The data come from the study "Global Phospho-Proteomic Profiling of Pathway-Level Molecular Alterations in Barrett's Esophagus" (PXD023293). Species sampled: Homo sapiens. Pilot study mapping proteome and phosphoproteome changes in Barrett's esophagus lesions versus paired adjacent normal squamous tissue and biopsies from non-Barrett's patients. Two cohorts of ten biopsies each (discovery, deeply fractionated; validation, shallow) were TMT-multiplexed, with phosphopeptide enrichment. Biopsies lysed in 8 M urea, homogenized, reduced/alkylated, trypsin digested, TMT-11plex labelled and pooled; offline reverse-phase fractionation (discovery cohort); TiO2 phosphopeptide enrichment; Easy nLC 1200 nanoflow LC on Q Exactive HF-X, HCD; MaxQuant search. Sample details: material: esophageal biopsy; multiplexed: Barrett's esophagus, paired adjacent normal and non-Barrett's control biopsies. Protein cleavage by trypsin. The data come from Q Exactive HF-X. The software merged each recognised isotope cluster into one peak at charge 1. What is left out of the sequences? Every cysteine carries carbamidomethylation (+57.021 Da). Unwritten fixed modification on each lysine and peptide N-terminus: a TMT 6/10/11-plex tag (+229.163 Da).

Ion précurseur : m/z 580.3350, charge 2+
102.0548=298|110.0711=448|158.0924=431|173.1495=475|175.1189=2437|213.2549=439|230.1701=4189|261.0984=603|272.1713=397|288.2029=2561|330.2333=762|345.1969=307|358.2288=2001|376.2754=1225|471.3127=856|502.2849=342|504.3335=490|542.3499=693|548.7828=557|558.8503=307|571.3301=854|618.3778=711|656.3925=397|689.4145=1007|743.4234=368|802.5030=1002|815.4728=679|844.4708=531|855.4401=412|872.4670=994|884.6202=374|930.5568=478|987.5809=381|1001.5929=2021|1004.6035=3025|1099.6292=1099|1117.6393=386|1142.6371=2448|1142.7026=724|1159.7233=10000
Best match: DRIEEIR
Probability: 0.45
Alternatives: DRLEELR 0.45
Assigned peaks (top candidate): imm. E = 102.0548, y1-17 = 158.0924, y1 = 175.1189, intact tag = 230.1701, y2 = 288.2029, b1 = 345.1969, precursor-18^2+ = 571.3301, b4 = 743.4234, y6 = 815.4728, a5 = 844.4708, b5-17 = 855.4401, b5 = 872.4670